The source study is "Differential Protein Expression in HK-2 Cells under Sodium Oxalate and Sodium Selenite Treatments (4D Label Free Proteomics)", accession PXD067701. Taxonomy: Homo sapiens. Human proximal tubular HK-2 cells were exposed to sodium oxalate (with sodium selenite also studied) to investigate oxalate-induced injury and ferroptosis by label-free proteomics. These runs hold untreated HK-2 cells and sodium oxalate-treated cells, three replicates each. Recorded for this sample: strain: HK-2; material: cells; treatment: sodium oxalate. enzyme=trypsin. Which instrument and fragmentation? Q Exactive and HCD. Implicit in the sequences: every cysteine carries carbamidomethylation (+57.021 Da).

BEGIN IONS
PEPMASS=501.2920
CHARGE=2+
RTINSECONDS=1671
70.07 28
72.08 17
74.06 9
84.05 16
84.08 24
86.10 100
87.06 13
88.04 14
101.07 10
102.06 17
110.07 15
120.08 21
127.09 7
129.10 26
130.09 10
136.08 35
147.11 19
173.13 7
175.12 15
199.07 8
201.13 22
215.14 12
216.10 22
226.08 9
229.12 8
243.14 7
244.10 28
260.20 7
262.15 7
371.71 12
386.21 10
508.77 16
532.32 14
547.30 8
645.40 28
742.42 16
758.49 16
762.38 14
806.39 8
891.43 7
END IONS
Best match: NEILSNALK
Confidence: firm
Calculated mass: 1000.5553 Da
Precursor mass error: +14.1 ppm
Matched intensity: 53%
Protein match: Heterogeneous nuclear ribonucleoprotein M (HNRNPM, P52272)
Measured neutral mass: 1000.569 Da
Stretches of unproven order: N1-E2, S5-A7
Matched peaks: [(84.05, "imm E-H2O"), (84.08, "imm K-NH3"), (86.10, "imm L/I"), (87.06, "a1"), (102.06, "imm E"), (129.10, "y1-H2O"), (130.09, "y1-NH3"), (147.11, "y1"), (216.10, "a2"), (226.08, "b2-H2O"), (244.10, "b2"), (260.20, "y2"), (386.21, "internal LSNA"), (532.32, "y5"), (645.40, "y6"), (758.49, "y7")]